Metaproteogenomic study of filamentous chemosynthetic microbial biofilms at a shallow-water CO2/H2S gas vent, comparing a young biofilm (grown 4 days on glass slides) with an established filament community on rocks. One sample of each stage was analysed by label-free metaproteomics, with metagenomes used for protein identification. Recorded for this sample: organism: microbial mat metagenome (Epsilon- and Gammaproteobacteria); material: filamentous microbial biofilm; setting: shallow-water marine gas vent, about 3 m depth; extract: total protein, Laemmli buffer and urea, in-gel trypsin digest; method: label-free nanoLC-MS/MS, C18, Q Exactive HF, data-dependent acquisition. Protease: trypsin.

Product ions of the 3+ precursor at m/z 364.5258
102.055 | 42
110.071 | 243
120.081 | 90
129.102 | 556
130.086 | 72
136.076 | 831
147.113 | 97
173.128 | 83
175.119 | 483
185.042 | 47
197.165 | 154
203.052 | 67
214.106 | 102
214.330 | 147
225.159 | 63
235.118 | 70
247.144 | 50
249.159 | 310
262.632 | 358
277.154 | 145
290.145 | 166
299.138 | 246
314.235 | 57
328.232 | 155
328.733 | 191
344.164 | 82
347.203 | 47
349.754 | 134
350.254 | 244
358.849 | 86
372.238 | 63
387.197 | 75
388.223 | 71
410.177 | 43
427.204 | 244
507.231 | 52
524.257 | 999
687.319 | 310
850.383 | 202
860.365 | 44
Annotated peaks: 175.119 is y1 +R | 290.145 is y2 +D | 427.204 is y3 +H | 214.106 is y3²⁺ | 524.257 is y4 +P | 262.632 is y4²⁺ | 687.319 is y5 +Y | 344.164 is y5²⁺ | 850.383 is y6 +Y | 410.177 is y3-NH3 | 507.231 is y4-NH3 | 225.159 is b2-NH3 | 388.223 is b3-NH3 | 358.849 is prec-NH3³⁺ | 235.118 is PH internal | 249.159 is IY-CO internal | 277.154 is IY internal | 110.071 is immonium H | 136.076 is immonium Y
Best hit: KIYYPHDR (99%)
Molecular formula: C51H74N14O13
Calculated mass: 1090.5560 Da
Error: -0.4 ppm
Cleavages seen: 6 of 7
Residues whose order the peaks leave open: K1-I2